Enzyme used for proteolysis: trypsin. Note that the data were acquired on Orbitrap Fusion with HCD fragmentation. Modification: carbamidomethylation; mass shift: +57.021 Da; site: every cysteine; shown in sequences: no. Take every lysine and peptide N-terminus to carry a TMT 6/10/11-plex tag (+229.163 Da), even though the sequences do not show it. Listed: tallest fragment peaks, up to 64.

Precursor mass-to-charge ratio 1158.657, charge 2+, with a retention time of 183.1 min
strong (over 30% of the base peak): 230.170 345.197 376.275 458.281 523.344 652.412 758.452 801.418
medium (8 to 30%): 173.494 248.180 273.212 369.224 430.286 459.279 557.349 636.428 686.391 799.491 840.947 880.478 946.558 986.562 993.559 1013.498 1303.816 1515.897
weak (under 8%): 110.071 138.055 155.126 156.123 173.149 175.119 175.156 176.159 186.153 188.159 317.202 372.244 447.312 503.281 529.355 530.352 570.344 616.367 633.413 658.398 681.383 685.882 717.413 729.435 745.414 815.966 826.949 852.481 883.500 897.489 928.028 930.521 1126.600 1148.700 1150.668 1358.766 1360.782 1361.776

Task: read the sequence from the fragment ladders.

The neutral mass calculated from the precursor m/z 1158.657 and charge 2+ is 2315.299 Da.

y ladder, read from the C-terminal end, beginning with water plus a proton (19.018):
y1 376.275: +357.257 = K(+229.16)
y2 523.344: +147.069 = F
y3 636.428: +113.084 = L/I
y4 799.491: +163.063 = Y
y5 946.558: +147.067 = F
y6 1303.816: +357.258 = K(+229.16)
y8 1515.897: +212.081 = possibly D + P
End of the y ladder to MH+: 800.41 = residues left unassigned

b series (read from the N-terminus; start 1.007, a proton):
b1 345.197: +344.190 = D with the terminal +229.16
b2 458.281: +113.084 = L/I
b3 557.349: +99.068 = V
b4 686.391: +129.042 = E
b5 801.418: +115.027 = D
b7 1013.498: +212.080 = possibly D + P

Partial sequence: DLVED[212.080]KFYLFK. I and L are not distinguished.

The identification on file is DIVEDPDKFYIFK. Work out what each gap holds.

- PD: calculated 212.080, observed 212.080
Total: 2315.302 Da calculated, 2315.299 Da from the precursor.

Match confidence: 99%
Identified fragments: intact tag at 230.170, a1 at 317.202, b1 at 345.197, y1 at 376.275, a2 at 430.286, b2 at 458.281, y2 at 523.344, a3 at 529.355, b3 at 557.349, int PDK at 570.344, y3 at 636.428, y6++ at 652.412, a4 at 658.398, b8++ at 685.882, b4 at 686.391, int PDKF at 717.413, y8++ at 758.452, y4 at 799.491, b5 at 801.418, y9++ at 815.966, b10++ at 840.947, y10++ at 880.478, b11++ at 897.489, y5 at 946.558, y12++ at 986.562, int PDKFYI at 993.559, b7 at 1013.498, y6 at 1303.816, y8 at 1515.897